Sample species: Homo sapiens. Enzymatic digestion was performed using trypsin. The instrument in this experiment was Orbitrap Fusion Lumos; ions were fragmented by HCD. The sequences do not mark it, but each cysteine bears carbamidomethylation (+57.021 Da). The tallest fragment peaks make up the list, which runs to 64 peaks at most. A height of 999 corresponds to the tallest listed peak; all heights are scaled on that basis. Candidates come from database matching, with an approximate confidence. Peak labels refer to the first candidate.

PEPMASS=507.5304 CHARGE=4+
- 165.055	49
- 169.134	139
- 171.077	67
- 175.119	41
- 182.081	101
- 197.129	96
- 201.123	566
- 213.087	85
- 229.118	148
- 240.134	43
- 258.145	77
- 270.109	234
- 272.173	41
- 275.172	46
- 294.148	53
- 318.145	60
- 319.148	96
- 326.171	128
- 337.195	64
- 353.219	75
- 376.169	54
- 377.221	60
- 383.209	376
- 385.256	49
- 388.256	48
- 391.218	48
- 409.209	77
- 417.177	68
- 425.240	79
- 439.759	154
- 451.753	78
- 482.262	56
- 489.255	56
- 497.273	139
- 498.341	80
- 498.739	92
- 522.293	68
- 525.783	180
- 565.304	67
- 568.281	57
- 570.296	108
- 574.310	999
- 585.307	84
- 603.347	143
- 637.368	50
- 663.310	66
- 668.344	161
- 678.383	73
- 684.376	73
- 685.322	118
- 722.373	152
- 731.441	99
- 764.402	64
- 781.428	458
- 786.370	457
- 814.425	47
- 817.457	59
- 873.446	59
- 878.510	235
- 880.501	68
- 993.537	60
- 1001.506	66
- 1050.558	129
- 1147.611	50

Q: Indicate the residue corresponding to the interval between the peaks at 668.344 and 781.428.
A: With a residue mass of 113.084, leucine or isoleucine (L/I) matches the gap of 113.084.

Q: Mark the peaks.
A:
275.172: y2
388.256: y3
603.347: y5
731.441: y6
878.510: y7
439.759: y7(2+)
993.537: y8
497.273: y8(2+)
1050.558: y9
525.783: y9(2+)
1147.611: y10
574.310: y10(2+)
383.209: y10(3+)
668.344: b6
781.428: b7
391.218: b7(2+)
880.501: b8
258.145: y2-NH3
565.304: y10-H2O(2+)
764.402: b7-NH3
169.134: int. PV-CO
197.129: int. PV
201.123: int. DL-CO
213.087: int. PD
229.118: int. DL
270.109: int. PGN[Deamidated]
326.171: int. PDL
409.209: int. PVPD
417.177: int. PGN[Deamidated]F
425.240: int. VPDL
522.293: int. PVPDL

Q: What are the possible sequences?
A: MKPVPDLVPGN[Deamidated]FKSQLQK
How sure: 99%

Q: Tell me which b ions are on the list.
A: b6, b7 and b8.

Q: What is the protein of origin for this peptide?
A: Fibrinogen alpha chain (FGA, P02671), residues 226 to 243.